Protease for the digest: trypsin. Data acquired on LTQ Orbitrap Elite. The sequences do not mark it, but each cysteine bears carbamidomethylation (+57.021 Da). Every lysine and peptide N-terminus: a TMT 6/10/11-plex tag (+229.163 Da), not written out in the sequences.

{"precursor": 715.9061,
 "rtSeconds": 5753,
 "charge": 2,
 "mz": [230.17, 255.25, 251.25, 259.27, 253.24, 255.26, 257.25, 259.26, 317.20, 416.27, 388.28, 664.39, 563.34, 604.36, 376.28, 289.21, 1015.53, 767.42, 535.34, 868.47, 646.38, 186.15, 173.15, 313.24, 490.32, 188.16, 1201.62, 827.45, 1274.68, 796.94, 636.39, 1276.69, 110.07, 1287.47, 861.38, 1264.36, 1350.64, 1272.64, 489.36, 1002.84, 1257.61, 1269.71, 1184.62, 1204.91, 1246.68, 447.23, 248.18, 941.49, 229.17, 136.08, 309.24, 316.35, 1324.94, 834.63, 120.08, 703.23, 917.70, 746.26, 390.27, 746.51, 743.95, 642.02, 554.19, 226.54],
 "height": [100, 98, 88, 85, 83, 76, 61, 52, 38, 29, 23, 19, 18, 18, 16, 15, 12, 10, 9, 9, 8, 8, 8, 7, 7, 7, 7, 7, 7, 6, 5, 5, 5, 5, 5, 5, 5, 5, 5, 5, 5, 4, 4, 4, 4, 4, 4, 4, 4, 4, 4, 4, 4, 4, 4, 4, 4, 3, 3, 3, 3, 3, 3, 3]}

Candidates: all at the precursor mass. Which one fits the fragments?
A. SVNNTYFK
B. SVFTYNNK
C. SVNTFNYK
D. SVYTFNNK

It's B: SVFTYNNK. Match counts for b and y ions: 4 for A, 12 for B, 4 for C and 8 for D.

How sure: 99%
Peak labels:
ion	m/z
immonium F	120.08
immonium Y	136.08
cleaved tag	230.17
a1	289.21
b1	317.20
y1	376.28
a2	388.28
b2	416.27
y2	490.32
a3	535.34
b3	563.34
y3	604.36
a4	636.39
b4-H2O	646.38
b4	664.39
y4	767.42
b5	827.45
y5	868.47
b6	941.49
y6	1015.53